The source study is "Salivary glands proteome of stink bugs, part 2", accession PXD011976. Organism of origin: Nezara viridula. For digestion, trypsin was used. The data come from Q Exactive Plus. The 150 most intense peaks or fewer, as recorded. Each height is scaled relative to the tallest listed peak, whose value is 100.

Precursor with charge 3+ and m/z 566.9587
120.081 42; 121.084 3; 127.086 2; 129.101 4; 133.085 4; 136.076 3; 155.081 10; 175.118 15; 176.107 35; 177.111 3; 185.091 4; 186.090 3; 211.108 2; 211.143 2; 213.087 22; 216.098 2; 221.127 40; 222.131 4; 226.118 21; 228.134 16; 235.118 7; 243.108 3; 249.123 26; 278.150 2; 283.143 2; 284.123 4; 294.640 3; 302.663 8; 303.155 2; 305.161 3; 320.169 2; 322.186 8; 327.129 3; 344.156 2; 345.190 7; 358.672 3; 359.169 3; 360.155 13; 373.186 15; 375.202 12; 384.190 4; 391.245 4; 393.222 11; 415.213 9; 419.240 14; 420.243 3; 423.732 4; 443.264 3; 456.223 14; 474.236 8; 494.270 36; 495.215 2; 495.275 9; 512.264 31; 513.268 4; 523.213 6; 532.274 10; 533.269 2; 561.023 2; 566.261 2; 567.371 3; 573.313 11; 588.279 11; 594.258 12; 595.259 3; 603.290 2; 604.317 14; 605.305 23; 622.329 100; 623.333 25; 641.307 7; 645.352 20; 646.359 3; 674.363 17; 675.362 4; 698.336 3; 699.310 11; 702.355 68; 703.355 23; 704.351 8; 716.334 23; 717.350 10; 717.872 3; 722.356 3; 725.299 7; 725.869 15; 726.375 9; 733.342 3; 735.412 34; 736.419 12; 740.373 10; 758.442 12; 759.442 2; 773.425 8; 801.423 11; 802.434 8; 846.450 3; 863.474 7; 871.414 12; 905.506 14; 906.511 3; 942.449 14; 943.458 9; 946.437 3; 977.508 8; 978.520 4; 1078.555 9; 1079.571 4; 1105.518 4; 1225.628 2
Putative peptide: FTPGAFTNQIQTAFR
Reliability: 99%
PTMs: none; Molecular formula: C78H115N21O22; Mass error: +1.0 ppm; Matched intensity: 49%; Bonds covered: 11 of 14; Protein match: Small ribosomal subunit protein uS2 (NEZAVI_LOCUS2155, A0A9P0H343); Residues: 103-117; Organism: Nezara viridula; Precursor neutral mass: 1697.854 Da; Residues whose order the peaks leave open: F1-T2, P3-A5
Peak identities:
m/z 175.118: y1+
m/z 322.186: y2+
m/z 393.222: y3+
m/z 494.270: y4+
m/z 622.329: y5+
m/z 735.412: y6+
m/z 863.474: y7+
m/z 977.508: y8+
m/z 1078.555: y9+
m/z 1225.628: y10+
m/z 725.869: y13++
m/z 249.123: b2+
m/z 474.236: b5+
m/z 722.356: b7+
m/z 305.161: y2-NH3+
m/z 604.317: y5-H2O+
m/z 605.305: y5-NH3+
m/z 302.663: y5-H2O++
m/z 303.155: y5-NH3++
m/z 846.450: y7-NH3+
m/z 423.732: y7-NH3++
m/z 717.350: y13-NH3++
m/z 456.223: b5-H2O+
m/z 603.290: b6-H2O+
m/z 946.437: b9-H2O+
m/z 221.127: a2+
m/z 127.086: int PG-CO
m/z 155.081: int PG
m/z 216.098: int TN
m/z 226.118: int PGA
m/z 243.108: int NQ
m/z 344.156: int TNQ
m/z 373.186: int PGAF
m/z 588.279: int PGAFTN
m/z 120.081: imm F
m/z 121.084: imm F M+1
m/z 222.131: a2+ M+1
m/z 495.275: y4+ M+1
m/z 623.333: y5+ M+1
m/z 726.375: y13++ M+1
m/z 736.419: y6+ M+1